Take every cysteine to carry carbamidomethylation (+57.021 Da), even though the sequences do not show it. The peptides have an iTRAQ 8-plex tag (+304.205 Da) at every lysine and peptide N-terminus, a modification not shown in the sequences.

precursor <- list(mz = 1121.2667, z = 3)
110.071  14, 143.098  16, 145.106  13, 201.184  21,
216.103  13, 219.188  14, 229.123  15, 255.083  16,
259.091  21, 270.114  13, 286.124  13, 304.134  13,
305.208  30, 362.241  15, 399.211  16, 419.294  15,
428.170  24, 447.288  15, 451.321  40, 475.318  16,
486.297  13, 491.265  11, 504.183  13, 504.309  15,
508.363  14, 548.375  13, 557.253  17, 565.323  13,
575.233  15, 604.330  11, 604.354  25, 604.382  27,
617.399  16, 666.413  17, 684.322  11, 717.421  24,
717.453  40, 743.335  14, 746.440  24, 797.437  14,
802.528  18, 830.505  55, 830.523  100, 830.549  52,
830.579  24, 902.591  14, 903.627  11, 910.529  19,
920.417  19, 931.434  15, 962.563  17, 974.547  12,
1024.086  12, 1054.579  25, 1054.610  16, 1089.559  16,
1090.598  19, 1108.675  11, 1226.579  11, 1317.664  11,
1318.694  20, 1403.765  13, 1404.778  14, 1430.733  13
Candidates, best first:
* GLELIPSENFTSVSVMEAVGSIMTNK	probable, 90%
Modified residues: only the fixed ones
Molecular formula: C133[13C]14H245N35[15N]2O47S2
Precursor error: +0.4 ppm
Explained intensity: 29%
Cleavages seen: 11 of 25
Protein: Serine hydroxymethyltransferase (Ahy_Scaffold1g107467, A0A444WW04)
Location: 70-95
Precursor neutral mass: 3360.778 Da
Order not shown by the fragments: P6-F10, T11-V19, G20-S21, T24-N25
Fragment annotation: 451.321 [y1], 666.413 [y3], 797.437 [y4], 910.529 [y5], 1054.579 [y7], 362.241 [b1], 475.318 [b2], 604.354 [b3], 717.453 [b4], 830.523 [b5], 1404.778 [b10], 604.330 [y9-NH3^2], 802.528 [a5]

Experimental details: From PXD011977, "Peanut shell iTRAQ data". Taxonomy: Arachis hypogaea. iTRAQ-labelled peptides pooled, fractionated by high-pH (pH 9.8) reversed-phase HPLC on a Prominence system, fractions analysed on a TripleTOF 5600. Sample conditions: run type: fraction series; material: shell; extract: high-pH reversed-phase peptide fraction; itraq channels: mixed treatment conditions. Enzyme: trypsin. What were the spectra measured on? TripleTOF 5600.